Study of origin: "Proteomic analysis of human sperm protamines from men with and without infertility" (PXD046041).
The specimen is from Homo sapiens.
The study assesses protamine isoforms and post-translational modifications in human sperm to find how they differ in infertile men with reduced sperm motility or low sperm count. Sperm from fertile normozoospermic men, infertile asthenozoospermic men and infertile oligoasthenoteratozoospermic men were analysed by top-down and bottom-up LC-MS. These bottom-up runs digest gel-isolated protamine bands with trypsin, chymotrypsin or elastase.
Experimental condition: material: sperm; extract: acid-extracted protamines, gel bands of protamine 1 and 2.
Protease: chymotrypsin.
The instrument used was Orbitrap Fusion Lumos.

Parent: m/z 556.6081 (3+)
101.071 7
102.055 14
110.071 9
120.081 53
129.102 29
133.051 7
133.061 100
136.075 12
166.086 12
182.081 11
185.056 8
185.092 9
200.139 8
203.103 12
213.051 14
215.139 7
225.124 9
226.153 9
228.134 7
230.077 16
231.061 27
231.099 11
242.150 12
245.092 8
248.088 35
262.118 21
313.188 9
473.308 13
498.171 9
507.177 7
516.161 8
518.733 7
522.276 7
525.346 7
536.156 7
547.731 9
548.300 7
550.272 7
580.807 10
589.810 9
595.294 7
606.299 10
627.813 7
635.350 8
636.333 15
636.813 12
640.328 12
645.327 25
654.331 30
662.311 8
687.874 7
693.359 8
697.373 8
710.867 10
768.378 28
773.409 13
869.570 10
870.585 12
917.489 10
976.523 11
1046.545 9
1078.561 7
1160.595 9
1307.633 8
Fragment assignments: 102.055 immonium E, 120.081 immonium F, 133.061 y1, 185.092 internal-TT-H2O, 203.103 internal-TT, 215.139 internal-LT, 230.077 y2-H2O, 231.061 y2-NH3, 231.099 internal-TE, 245.092 b2-NH3, 248.088 y2, 262.118 b2, 580.807 b10-H2O^2+, 589.810 b10^2+, 606.299 b5, 645.327 b11-H2O^2+, 654.331 b11^2+, 710.867 b12^2+, 768.378 b13^2+, 976.523 b8, 1160.595 b10-H2O, 1307.633 b11
Match: FNEKSKELTTEIDN [secure]
Elemental formula: C71H114N18O28
Precursor mass error: -1.5 ppm
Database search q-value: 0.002
Cleavage: one end was not made by the enzyme
Order not shown by the fragments: F1-N2, E3-S5, K6-L8